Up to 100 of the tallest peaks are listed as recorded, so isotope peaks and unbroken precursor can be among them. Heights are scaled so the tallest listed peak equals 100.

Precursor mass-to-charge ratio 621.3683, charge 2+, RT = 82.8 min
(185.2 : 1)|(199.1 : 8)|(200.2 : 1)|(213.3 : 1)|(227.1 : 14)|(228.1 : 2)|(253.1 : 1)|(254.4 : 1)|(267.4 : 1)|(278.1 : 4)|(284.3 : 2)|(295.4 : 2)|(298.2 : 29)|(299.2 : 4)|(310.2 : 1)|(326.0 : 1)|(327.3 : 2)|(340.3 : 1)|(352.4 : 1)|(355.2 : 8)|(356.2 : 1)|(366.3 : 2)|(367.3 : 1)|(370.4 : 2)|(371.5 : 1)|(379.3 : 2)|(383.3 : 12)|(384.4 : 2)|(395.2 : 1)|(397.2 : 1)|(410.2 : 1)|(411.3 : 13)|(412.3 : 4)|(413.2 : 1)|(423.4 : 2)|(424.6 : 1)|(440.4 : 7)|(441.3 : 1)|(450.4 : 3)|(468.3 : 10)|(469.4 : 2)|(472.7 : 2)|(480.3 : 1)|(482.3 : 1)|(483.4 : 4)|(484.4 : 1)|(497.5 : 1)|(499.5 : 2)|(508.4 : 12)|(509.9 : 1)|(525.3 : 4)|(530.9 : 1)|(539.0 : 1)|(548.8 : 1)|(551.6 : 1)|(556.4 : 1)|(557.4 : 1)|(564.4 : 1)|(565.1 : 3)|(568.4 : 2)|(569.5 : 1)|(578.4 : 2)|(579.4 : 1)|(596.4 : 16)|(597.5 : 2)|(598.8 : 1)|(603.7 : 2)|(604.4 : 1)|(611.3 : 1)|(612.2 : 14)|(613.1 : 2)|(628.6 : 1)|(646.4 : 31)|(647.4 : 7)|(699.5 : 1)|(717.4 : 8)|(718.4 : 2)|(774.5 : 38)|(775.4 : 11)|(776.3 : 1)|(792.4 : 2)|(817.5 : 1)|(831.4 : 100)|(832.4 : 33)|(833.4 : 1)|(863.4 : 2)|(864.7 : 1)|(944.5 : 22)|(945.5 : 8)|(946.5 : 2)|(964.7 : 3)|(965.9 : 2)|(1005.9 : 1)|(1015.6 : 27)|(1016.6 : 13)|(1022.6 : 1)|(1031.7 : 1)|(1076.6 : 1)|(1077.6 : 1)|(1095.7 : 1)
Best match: LLALGGAPVATMK - very high, 99%
Mods: none
Molecular formula: C56H100N14O15S
Error: +0.6 ppm
Bond coverage: 10 of 12
Source protein: Starvation-inducible DNA-binding protein (HNR31_000650, A0A7V9Z4N7)
Taxon: Thermaerobacillus caldiproteolyticus
Residues the ladder does not order: P8-V9, M12-K13
Matched peaks: a2 (199.1) | b2 (227.1) | y2 (278.1) | b3 (298.2) | y3 (379.3) | a4 (383.3) | b4 (411.3) | b4 iso1 (412.3) | a5 (440.4) | b5 (468.3) | b5 iso1 (469.4) | y10²⁺ (472.7) | y11²⁺ (508.4) | b6 (525.3) | y12²⁺ (565.1) | b7 (596.4) | b7 iso1 (597.5) | p-H2O²⁺ (612.2) | y6 (646.4) | y6 iso1 (647.4) | y7 (717.4) | y7 iso1 (718.4) | y8 (774.5) | y8 iso1 (775.4) | b9 (792.4) | y9 (831.4) | y9 iso1 (832.4) | b10 (863.4) | y10 (944.5) | y10 iso1 (945.5) | b11 (964.7) | b11 iso1 (965.9) | y11 (1015.6) | y11 iso1 (1016.6)

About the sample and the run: This one is from Thermaerobacillus caldiproteolyticus. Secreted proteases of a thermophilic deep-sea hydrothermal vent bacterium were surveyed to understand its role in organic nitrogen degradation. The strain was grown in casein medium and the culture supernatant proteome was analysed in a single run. The sample: strain: 1A02591; material: culture supernatant (secretome); medium: casein medium (0.3% casein, 0.2% yeast extract, artificial seawater, pH 7.5); time: 12 h growth at 55°C; extract: TCA/acetone precipitated proteins, trypsin digest; genome: JAEILW000000000. Proteolysis was carried out with trypsin. The measurements used LTQ Orbitrap Elite as the mass spectrometer and CID for fragmentation. Low-resolution MS/MS; allow 0.5 m/z on fragment masses.